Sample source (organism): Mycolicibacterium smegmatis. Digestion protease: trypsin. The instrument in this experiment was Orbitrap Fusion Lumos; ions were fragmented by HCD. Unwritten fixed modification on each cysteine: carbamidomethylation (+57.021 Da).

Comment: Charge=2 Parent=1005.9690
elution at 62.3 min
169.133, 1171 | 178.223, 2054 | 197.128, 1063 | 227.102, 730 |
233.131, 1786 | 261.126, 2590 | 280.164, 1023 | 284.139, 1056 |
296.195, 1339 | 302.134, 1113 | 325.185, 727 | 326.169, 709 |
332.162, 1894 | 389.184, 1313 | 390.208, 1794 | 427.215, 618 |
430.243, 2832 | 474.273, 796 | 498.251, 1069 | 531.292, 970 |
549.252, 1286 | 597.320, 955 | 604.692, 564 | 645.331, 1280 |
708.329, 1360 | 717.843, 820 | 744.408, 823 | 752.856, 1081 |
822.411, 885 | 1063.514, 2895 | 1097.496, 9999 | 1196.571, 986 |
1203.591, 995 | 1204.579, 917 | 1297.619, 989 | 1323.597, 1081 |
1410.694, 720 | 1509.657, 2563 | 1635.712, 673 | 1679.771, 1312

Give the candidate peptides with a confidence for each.
M(+15.99)LAGLGEEMGFDVNTPWK [very high, 99%]

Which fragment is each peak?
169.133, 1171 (n/a) | 178.223, 2054 (n/a) | 197.128, 1063 (b_2-CH4SO) | 227.102, 730 (n/a) |
233.131, 1786 (a_2) | 261.126, 2590 (b_2) | 280.164, 1023 (n/a) | 284.139, 1056 (n/a) |
296.195, 1339 (n/a) | 302.134, 1113 (n/a) | 325.185, 727 (b_4-CH4SO) | 326.169, 709 (n/a) |
332.162, 1894 (b_3) | 389.184, 1313 (b_4) | 390.208, 1794 (n/a) | 427.215, 618 (n/a) |
430.243, 2832 (y_3) | 474.273, 796 (n/a) | 498.251, 1069 (n/a) | 531.292, 970 (y_4) |
549.252, 1286 (n/a) | 597.320, 955 (n/a) | 604.692, 564 (n/a) | 645.331, 1280 (y_5) |
708.329, 1360 (n/a) | 717.843, 820 (n/a) | 744.408, 823 (y_6) | 752.856, 1081 (n/a) |
822.411, 885 (n/a) | 1063.514, 2895 (y_9) | 1097.496, 9999 (n/a) | 1196.571, 986 (n/a) |
1203.591, 995 (n/a) | 1204.579, 917 (n/a) | 1297.619, 989 (n/a) | 1323.597, 1081 (y_11) |
1410.694, 720 (n/a) | 1509.657, 2563 (y_13) | 1635.712, 673 (n/a) | 1679.771, 1312 (y_15)
Probably mixed in: KTAEDYLGEPVTEAVITVPAYFNDSQR/3 at m/z 1005.16, with y_3 390.21, y_9 1097.50, y_10 1196.57, b_11 1203.59, y_11 1297.62, y_12 1410.69